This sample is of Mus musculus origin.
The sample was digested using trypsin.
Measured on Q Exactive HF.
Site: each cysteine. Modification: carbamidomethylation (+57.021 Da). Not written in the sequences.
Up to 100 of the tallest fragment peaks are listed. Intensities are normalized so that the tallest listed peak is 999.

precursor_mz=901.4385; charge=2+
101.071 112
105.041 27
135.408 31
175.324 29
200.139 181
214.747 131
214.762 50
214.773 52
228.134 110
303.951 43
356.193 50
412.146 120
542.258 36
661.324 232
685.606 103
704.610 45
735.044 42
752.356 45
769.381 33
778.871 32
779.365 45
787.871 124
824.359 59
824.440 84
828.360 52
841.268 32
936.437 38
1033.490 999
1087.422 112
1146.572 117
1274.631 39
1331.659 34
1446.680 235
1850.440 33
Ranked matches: {"NLQN[+0.9840]GQLPSSTPASSGSR": 0.90}
Elemental formula: C72H120N24O30 | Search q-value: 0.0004 | Organism: Mus musculus | Measured neutral mass: 1800.862 Da
Matched peaks: 661.324 -> y7, 936.437 -> y10, 1033.490 -> y11, 1146.572 -> y12, 1274.631 -> y13, 1331.659 -> y14, 1446.680 -> y15, 787.871 -> y16++, 228.134 -> b2, 356.193 -> b3, 769.381 -> b7, 778.871 -> y16-H2O++, 779.365 -> y16-NH3++, 752.356 -> b7-NH3, 200.139 -> a2, 101.071 -> immonium Q